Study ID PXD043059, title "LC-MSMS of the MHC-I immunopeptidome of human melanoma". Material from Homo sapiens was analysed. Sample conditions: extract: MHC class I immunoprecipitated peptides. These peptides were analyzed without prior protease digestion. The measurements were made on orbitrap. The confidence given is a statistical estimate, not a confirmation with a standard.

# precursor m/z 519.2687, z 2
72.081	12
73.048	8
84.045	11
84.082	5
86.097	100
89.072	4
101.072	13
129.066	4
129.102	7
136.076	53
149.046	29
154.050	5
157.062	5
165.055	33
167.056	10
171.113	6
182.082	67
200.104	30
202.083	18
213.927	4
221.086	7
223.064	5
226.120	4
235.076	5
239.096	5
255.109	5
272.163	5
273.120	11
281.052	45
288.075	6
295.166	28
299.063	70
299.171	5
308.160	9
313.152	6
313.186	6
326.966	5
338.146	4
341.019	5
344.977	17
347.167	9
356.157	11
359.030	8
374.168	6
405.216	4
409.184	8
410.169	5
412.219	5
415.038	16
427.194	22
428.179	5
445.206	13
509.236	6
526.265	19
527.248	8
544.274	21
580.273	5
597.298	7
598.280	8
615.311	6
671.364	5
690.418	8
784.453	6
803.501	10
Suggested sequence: NSATAVAQLY - 0.99
Modified residues: none | Calculated monoisotopic mass: 1036.5189 Da | Error: +3.8 ppm | Explained intensity: 56% | Bond coverage: 8 of 9 | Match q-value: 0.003 | From protein: HUWE1-associated protein modifying stress responses 1 (HAPSTR1, Q14CZ0) | Organism: Homo sapiens | Order taken from the database: N1-S2
Explained peaks: 182.08: y1, 295.17: y2, 202.08: b2, 273.12: b3, 374.17: b4, 445.21: b5, 544.27: b6, 615.31: b7, 405.22: y3-H2O, 255.11: b3-H2O, 356.16: b4-H2O, 427.19: b5-H2O, 428.18: b5-NH3, 526.27: b6-H2O, 527.25: b6-NH3, 597.30: b7-H2O, 598.28: b7-NH3, 171.11: internal AV, 200.10: internal AQ, 272.16: internal TAV, 299.17: internal VAQ, 313.19: internal AQL, 72.08: imm(V), 84.05: imm(Q-NH3), 86.10: imm(L/I), 101.07: imm(Q), 136.08: imm(Y)